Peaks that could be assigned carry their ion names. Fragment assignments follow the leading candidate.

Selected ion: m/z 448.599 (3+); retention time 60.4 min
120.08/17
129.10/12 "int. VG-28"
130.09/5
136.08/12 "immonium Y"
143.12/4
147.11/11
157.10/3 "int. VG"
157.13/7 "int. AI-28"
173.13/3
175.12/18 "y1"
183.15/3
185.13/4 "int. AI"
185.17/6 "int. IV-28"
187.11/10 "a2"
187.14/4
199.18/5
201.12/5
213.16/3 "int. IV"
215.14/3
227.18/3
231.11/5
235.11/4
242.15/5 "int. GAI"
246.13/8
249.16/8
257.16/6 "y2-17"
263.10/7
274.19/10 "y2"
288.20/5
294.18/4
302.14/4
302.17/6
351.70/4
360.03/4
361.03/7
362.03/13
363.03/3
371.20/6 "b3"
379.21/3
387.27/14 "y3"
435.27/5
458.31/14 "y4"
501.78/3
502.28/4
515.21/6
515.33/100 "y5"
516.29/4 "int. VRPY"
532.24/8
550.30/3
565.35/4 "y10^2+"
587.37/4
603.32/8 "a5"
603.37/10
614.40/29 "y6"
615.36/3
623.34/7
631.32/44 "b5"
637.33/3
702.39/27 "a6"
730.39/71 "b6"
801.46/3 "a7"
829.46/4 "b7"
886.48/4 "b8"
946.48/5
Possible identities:
1. DVRPYVVGAIVR	0.99
Modified residues: none
Molecular formula: C61H102N18O16
Calculated monoisotopic mass: 1342.7721 Da
Backbone bonds with an ion: 9 of 11
Precursor neutral mass: 1342.775 Da

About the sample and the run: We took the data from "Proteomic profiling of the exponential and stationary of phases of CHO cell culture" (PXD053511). The sample derives from Cricetulus griseus. Sample conditions: strain: CHO-K1GS (non-antibody producing); material: cell pellet; medium: CD FortiCHO with 4 mM L-glutamine; treatment: cycloheximide before harvest; dose: 100 µg/ml for 5 min; time: 96 h (exponential phase). Peptides were produced with trypsin as the protease. The fragmentation method was HCD, and the measurements were made on Orbitrap Eclipse.